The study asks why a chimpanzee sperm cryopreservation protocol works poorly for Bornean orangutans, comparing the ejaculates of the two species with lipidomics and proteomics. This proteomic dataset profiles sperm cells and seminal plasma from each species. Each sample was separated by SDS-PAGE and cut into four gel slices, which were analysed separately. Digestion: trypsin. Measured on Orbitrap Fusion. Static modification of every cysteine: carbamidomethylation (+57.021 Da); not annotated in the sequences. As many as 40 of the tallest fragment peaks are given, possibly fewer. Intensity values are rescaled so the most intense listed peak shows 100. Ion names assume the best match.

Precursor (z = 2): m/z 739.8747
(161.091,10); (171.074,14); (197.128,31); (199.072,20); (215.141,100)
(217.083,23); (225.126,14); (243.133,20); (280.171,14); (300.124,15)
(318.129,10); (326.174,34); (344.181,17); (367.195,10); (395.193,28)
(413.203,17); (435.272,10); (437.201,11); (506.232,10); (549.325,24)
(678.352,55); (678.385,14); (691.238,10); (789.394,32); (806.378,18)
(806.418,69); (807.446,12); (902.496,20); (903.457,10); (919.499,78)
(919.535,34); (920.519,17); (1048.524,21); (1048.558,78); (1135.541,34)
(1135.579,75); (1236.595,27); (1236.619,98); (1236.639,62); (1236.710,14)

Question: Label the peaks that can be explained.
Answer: 199.072 = int(SE-H2O), 215.141 = a2, 217.083 = int(SE), 225.126 = b2-H2O, 243.133 = b2, 318.129 = int(TSE), 326.174 = b3-H2O, 344.181 = b3, 395.193 = y6-NH3 2+, 413.203 = b4-H2O, 435.272 = y3, 549.325 = y4, 678.352 = y5, 789.394 = y6-NH3, 806.418 = y6, 919.499 = y7, 1048.558 = y8, 1135.579 = y9, 1236.619 = y10

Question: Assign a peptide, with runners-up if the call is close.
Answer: {"ELTSELQENFIR": "99%"}

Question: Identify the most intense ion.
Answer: The peak at m/z 215.141 is the ion a2, which here means the first 2 residues (EL), charge 1+, minus CO.

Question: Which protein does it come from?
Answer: Lipocalin 2 (LCN2, A0A2I3S0N6, Pan troglodytes), residues 205 to 216.

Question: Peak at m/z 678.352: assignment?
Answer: The peak at m/z 678.352 is y5: the last 5 residues (ENFIR), charge 1+.

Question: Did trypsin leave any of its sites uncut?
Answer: None.